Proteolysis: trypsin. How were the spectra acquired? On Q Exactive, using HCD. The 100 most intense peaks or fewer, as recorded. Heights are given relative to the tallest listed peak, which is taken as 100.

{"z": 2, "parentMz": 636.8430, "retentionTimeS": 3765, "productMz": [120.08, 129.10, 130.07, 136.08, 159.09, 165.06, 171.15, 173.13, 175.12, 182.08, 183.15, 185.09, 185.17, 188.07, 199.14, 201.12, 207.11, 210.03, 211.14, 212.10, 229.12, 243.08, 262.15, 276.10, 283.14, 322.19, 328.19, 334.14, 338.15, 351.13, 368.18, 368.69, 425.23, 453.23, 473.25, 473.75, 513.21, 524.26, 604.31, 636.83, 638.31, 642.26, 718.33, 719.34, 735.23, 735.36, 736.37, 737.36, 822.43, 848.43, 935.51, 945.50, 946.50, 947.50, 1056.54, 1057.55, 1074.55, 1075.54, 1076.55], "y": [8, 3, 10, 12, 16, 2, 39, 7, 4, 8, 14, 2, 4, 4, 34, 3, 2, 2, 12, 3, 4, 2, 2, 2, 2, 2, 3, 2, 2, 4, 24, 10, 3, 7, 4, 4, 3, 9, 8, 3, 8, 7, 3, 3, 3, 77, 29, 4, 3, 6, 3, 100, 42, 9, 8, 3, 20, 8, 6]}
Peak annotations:
y1 +R 175.12
y2 +F 322.19
y3 +M 453.23
y4 +A 524.26
y6 +PN 735.36
y6^2 368.18
y8 +PL 945.50
y8^2 473.25
y9 +E 1074.55
b2 +VV 199.14
b3 +E 328.19
y6-NH3 718.33
y9-H2O 1056.54
a2 171.15
int. PL-CO 183.15
int. VE-CO 201.12
int. PL 211.14
int. PN 212.10
int. VE 229.12
int. PNA 283.14
imm(F) 120.08
y6^2 13C 368.69
y8^2 13C 473.75
y6-NH3 13C 719.34
y6 13C 736.37
y8 13C 946.50
y8 13C2 947.50
y9-H2O 13C 1057.55
y9 13C 1075.54
y9 13C2 1076.55
Peptide call: VVEPLPNAMFR (near certain)
Modified residues: none; Monoisotopic mass: 1271.6696 Da; Bonds covered: 7 of 10; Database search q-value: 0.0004; Neutral mass: 1271.671 Da; Order not fixed by the main ion series: P4-L5, P6-N7